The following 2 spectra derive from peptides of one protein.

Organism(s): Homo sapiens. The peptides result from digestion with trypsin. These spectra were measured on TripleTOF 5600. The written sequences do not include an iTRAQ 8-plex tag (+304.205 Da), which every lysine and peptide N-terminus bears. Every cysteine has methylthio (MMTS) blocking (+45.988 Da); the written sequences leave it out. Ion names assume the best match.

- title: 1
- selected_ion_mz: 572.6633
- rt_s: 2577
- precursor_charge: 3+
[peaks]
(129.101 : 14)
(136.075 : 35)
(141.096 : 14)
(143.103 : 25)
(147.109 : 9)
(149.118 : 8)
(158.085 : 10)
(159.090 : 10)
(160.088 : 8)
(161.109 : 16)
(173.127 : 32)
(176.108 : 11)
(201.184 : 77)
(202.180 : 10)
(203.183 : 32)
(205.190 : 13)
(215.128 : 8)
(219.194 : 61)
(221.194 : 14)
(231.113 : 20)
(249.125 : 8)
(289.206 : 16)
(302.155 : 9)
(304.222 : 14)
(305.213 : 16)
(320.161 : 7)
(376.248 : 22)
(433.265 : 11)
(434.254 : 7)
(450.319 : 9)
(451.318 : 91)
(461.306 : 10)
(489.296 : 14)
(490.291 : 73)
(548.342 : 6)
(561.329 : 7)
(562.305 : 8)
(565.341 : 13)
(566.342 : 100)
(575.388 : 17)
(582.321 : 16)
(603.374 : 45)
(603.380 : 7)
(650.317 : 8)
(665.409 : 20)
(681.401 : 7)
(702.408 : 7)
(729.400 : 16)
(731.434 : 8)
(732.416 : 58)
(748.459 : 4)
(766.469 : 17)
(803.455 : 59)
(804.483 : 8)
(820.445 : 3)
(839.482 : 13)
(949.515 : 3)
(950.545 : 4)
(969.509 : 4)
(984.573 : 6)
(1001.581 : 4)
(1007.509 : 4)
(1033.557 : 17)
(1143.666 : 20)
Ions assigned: {"451.318": "y1 +K", "566.342": "y2 +D", "665.409": "y3 +V", "984.573": "y6 +AFT", "376.248": "b1 +A", "490.291": "b2 +N", "603.374": "b3 +L", "732.416": "b4 +E", "803.455": "b5 +A", "1033.557": "b7-H2O", "320.161": "int AFT", "305.213": "intact tag"}
Best hit: ANLEAFTVDK
Probability correct: 0.99

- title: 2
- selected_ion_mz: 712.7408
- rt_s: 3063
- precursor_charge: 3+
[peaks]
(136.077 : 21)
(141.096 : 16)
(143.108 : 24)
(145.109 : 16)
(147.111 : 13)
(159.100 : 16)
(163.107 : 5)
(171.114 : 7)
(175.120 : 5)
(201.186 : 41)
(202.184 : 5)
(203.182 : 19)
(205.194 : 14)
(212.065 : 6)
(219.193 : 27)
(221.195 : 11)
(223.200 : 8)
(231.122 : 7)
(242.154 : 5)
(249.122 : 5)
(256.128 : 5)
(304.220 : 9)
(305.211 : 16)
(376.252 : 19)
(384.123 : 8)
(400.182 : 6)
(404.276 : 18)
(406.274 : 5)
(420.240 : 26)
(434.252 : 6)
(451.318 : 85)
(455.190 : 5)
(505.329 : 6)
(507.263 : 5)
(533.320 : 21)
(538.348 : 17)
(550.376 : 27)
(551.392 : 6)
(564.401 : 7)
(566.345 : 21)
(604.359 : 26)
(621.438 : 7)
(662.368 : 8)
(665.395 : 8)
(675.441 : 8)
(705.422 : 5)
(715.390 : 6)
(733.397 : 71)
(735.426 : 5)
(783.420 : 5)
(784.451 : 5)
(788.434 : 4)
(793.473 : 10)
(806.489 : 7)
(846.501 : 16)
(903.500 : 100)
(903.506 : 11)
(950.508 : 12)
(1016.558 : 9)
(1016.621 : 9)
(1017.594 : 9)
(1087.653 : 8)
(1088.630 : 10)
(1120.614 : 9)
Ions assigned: {"451.318": "y1 +K", "550.376": "y2 +V", "950.508": "y6", "1120.614": "y8 +AV", "420.240": "b1 +D", "533.320": "b2 +L", "604.359": "b3 +A", "733.397": "b4 +E", "846.501": "b5 +I", "903.506": "b6 +G", "715.390": "b4-H2O", "505.329": "a2", "305.211": "intact tag"}
Best hit: DLAEIGIAVGNNDVK
Probability correct: 0.99

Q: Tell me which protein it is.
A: Kinesin-1 heavy chain (KIF5B, P33176).

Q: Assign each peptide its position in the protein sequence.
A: ANLEAFTVDK (385-394), DLAEIGIAVGNNDVK (561-575).

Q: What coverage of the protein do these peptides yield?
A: The sequence coverage is 25 of 963 residues, equal to 3%.